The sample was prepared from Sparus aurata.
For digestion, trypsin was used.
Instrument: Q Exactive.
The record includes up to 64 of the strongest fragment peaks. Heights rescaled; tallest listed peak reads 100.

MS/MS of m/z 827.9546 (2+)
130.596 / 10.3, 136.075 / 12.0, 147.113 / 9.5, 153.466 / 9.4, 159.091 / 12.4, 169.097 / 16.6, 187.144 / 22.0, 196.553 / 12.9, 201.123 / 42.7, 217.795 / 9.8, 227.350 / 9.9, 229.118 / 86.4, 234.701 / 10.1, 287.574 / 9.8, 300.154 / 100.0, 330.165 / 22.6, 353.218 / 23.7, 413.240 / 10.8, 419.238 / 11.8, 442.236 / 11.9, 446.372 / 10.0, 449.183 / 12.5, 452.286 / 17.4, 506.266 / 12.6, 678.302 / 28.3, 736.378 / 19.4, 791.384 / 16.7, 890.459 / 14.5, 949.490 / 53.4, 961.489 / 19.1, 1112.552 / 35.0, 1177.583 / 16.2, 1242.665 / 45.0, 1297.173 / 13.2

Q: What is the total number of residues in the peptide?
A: Its length is 17 residues.

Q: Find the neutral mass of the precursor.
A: 1653.895 Da, obtained as 2 × (m/z − 1.00728).

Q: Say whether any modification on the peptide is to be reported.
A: Nope.

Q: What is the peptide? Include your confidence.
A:
1. DLALPAIAVIGDQSSGK [almost certain]

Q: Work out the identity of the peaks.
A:
300.154 b3
229.118 b2
1242.665 y13
201.123 a2
678.302 y7
353.218 ALPA internal
961.489 y10
452.286 PAIAV internal
791.384 y8
169.097 PA internal
890.459 y9
413.240 b4
147.113 y1
Probable second peptide in the scan: DLADEYGGVMVSFPR/2 at m/z 828.39, with y3 419.238, y6 736.378, y9 949.490, y10 1112.552